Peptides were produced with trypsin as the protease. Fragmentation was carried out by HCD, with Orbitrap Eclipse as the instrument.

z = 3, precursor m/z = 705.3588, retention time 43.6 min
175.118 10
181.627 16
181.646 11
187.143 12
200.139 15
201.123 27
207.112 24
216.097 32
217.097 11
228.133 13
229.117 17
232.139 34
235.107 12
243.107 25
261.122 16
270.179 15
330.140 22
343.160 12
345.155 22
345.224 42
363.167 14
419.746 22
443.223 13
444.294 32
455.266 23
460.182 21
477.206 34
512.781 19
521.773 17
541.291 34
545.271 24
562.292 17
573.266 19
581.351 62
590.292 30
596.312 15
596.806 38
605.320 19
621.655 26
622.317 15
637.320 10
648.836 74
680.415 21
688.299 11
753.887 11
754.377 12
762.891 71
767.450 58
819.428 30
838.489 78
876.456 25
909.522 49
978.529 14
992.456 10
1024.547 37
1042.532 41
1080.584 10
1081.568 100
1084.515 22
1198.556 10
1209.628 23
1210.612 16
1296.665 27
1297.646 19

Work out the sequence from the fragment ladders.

The neutral mass of the precursor (m/z 705.3588, 3+) is 2113.055 Da.

Beginning at water plus a proton (19.018), read the y ions from the C-terminus:
y1 175.118: +156.100 = R
y2 232.139: +57.021 = G
y3 345.224: +113.085 = L/I
y4 444.294: +99.070 = V
y5 581.351: +137.057 = H
y6 680.415: +99.064 = V
y7 767.450: +87.035 = S
y8 838.489: +71.039 = A
y9 909.522: +71.033 = A
y10 1024.547: +115.025 = perhaps D
y11 1081.568: +57.021 = G
y12 1209.628: +128.060 = Q
y13 1296.665: +87.037 = S
Step from the last y ion to MH+: 817.40 = residues left unassigned

b ladder as read from the N-terminus, with a proton (1.007) as the base:
b2 235.107: +234.100 = perhaps A + Y, or F + S, or H + P (order unknown)
b3 363.167: +128.060 = Q
b4 477.206: +114.039 = N
b5 590.292: +113.086 = L/I

The complement of y 1296.665 lies 228.11 from b 590.292: perhaps D + L/I, or E + V, or M + P (order unknown)

From these steps alone: (234.100 Da)QNL(228.11 Da)SQG(115.025 Da)AASVHVLGR. Leu and Ile weigh the same, so both are written L.

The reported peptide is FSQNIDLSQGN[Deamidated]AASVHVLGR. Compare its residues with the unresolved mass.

234.100 = FS (calculated 234.100)
228.11 = DL (calculated 228.111)
115.025 = N[Deamidated] (calculated 115.027)
Peptide mass: 2113.055 Da (calculated).

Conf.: 0.99
Identified fragments:
* 175.118 = y1
* 232.139 = y2
* 345.224 = y3
* 444.294 = y4
* 581.351 = y5
* 680.415 = y6
* 767.450 = y7
* 838.489 = y8
* 419.746 = y8^2
* 909.522 = y9
* 455.266 = y9^2
* 1024.547 = y10
* 512.781 = y10^2
* 1081.568 = y11
* 541.291 = y11^2
* 1209.628 = y12
* 605.320 = y12^2
* 1296.665 = y13
* 648.836 = y13^2
* 762.891 = y15^2
* 819.428 = y16^2
* 876.456 = y17^2
* 235.107 = b2
* 363.167 = b3
* 477.206 = b4
* 590.292 = b5
* 596.312 = y12-H2O^2
* 596.806 = y12-NH3^2
* 753.887 = y15-H2O^2
* 754.377 = y15-NH3^2
* 217.097 = b2-H2O
* 345.155 = b3-H2O
* 460.182 = b4-NH3
* 573.266 = b5-NH3
* 688.299 = b6-NH3
* 207.112 = a2
* 200.139 = internal-NI-CO
* 201.123 = internal-LS
* 216.097 = internal-SQ
* 228.133 = internal-NI
* 229.117 = internal-ID
* 243.107 = internal-QN
* 270.179 = internal-VLG
* 330.140 = internal-SQN
* 343.160 = internal-NID
* 443.223 = internal-SQNI